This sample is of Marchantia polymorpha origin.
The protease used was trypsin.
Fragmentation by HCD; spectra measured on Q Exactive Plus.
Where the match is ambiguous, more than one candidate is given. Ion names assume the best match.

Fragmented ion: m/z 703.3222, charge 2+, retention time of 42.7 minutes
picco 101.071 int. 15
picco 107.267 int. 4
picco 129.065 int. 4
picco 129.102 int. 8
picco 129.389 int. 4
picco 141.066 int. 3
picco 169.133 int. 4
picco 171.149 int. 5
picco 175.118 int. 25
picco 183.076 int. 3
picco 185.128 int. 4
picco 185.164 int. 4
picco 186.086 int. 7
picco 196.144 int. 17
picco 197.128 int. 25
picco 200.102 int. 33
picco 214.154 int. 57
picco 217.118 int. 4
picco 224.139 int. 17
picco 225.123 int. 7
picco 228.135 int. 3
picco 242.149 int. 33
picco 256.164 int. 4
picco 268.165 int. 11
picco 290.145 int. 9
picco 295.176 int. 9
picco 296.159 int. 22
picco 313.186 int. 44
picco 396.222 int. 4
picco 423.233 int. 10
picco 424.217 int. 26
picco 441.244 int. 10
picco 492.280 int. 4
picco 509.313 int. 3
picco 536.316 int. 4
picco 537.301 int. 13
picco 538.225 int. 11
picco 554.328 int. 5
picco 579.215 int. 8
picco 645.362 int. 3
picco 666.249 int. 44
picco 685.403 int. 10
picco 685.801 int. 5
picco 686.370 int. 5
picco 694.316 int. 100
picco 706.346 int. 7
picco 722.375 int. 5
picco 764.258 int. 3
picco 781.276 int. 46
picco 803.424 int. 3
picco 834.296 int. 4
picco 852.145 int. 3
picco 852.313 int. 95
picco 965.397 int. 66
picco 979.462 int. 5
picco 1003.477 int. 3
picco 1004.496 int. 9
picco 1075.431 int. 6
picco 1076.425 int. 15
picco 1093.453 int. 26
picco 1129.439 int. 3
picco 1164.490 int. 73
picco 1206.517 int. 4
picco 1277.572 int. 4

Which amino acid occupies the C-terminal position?
Arginine [R].

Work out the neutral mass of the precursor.
Evaluating 2 × (m/z − 1.00728) gives 1404.630 Da.

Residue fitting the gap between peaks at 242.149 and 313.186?
Peak-to-peak difference 71.037; matches alanine (A), residue mass 71.037.

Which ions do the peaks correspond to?
y1 +R (175.118) | y2 +D (290.145) | y4 +C[Carbamidomethyl]E (579.215) | y5 +S (666.249) | y6 +D (781.276) | y7 +A (852.313) | y8 +L (965.397) | y9 +Q (1093.453) | y10 +A (1164.490) | y11 +L (1277.572) | b2 +QL (242.149) | b3 +A (313.186) | b4 +Q (441.244) | b5 +L (554.328) | y7-H2O (834.296) | y9-NH3 (1076.425) | y9-H2O++ (538.225) | b2-H2O (224.139) | b2-NH3 (225.123) | b3-H2O (295.176) | b3-NH3 (296.159) | b4-H2O (423.233) | b4-NH3 (424.217) | b5-H2O (536.316) | b5-NH3 (537.301) | b7-H2O (722.375) | a1 (101.071) | a2 (214.154) | prec-H2O++ (694.316) | internal LA (185.128) | internal AQ (200.102)

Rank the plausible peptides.
QLAQLADSC[Carbamidomethyl]EDR - confident

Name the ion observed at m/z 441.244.
The peak at m/z 441.244 is b4: the first 4 residues (QLAQ), charge 1+.